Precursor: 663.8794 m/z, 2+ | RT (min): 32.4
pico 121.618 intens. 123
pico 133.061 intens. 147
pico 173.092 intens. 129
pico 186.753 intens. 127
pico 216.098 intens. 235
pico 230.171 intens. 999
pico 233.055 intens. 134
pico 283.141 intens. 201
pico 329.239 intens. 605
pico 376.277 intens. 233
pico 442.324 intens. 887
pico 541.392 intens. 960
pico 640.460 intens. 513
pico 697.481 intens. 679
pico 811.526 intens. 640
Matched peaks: 133.061 is y1; 329.239 is b1; 442.324 is b2; 541.392 is b3; 640.460 is b4; 697.481 is b5; 811.526 is b6; 216.098 is y2-H2O; 283.141 is int NPA; 230.171 is whole tag
Leading candidate: (tmt)-VLVVGNPANTN
Match probability: 99%
Competing matches: none
Elemental formula: C55[13C]4H100N15[15N]O18; Calculated monoisotopic mass: 1325.7506 Da; Error: -4.8 ppm; Intensity explained: 89%; Neutral mass: 1325.744 Da; Specificity: one end was not made by the enzyme

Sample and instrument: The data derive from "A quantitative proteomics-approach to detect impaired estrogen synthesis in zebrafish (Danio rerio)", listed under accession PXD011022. Sample source (organism): Danio rerio. Experimental condition: material: liver; time: 21 days exposure. The proteins underwent trypsin digestion. Measured on Q Exactive.